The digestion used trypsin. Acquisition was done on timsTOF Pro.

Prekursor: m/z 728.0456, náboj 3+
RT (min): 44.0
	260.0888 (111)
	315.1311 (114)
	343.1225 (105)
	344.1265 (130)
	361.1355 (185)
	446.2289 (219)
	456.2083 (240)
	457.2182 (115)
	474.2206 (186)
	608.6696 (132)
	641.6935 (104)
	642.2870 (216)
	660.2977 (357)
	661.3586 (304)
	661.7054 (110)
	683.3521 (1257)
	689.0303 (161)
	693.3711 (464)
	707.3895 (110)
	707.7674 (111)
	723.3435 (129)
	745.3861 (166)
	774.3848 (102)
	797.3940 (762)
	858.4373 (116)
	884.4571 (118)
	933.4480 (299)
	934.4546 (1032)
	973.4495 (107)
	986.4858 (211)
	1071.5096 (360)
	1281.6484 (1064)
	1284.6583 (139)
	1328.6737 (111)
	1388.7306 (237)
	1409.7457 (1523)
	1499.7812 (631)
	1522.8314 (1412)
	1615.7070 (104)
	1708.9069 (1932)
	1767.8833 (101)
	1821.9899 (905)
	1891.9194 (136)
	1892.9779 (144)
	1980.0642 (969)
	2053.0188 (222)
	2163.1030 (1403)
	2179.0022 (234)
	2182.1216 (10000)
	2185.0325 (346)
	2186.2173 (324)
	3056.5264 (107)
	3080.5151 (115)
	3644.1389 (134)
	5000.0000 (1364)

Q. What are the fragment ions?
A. 260.0888 -> b3, 343.1225 -> b4-18, 361.1355 -> b4, 456.2083 -> b5-18, 474.2206 -> b5, 642.2870 -> b6-18, 660.2977 -> b6, 683.3521 -> y5, 693.3711 -> b12^2+, 797.3940 -> y6, 884.4571 -> b8-17, 934.4546 -> y7, 1071.5096 -> y8, 1281.6484 -> y10, 1409.7457 -> y11, 1499.7812 -> b13, 1522.8314 -> y12, 1708.9069 -> y13, 1821.9899 -> y14, 1980.0642 -> y16, 2182.1216 -> precursor

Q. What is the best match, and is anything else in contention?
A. SDGTLWIKPIHHNPTFYR (confidence 0.99)

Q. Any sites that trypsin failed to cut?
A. Count: 0.

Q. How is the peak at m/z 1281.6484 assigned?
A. m/z 1281.6484 represents y10, namely the last 10 residues (PIHHNPTFYR), charge 1+.